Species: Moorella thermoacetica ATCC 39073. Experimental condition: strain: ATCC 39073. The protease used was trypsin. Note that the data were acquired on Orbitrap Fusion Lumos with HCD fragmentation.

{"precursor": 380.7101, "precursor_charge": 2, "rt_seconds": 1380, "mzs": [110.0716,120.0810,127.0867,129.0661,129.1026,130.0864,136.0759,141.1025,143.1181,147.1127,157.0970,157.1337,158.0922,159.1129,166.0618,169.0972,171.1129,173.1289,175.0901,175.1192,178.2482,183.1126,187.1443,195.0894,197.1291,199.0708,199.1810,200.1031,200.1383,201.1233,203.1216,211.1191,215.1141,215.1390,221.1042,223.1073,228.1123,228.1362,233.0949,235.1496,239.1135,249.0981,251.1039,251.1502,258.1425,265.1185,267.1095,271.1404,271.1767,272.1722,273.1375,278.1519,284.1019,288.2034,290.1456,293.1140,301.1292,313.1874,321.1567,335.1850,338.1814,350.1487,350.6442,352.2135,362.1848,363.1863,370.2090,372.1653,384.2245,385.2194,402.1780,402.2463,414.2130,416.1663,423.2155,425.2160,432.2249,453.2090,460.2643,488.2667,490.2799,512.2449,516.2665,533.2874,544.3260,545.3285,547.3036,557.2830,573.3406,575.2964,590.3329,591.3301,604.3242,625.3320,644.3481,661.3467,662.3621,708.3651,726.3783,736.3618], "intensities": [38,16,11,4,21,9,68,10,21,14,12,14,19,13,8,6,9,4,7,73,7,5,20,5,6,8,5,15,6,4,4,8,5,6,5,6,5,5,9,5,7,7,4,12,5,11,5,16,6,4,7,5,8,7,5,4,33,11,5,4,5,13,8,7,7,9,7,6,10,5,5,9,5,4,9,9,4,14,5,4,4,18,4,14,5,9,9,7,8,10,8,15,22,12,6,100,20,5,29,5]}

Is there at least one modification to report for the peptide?
No, none.

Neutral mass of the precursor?
(m/z − 1.00728) × 2 = 759.406 Da.

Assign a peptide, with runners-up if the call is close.
VGAMNLR (99%)

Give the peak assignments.
175.1192 (y1), 288.2034 (y2), 402.2463 (y3), 533.2874 (y4), 604.3242 (y5), 661.3467 (y6), 157.0970 (b2), 228.1362 (b3), 158.0922 (y1-NH3), 271.1767 (y2-NH3), 385.2194 (y3-NH3), 129.1026 (a2), 200.1383 (a3)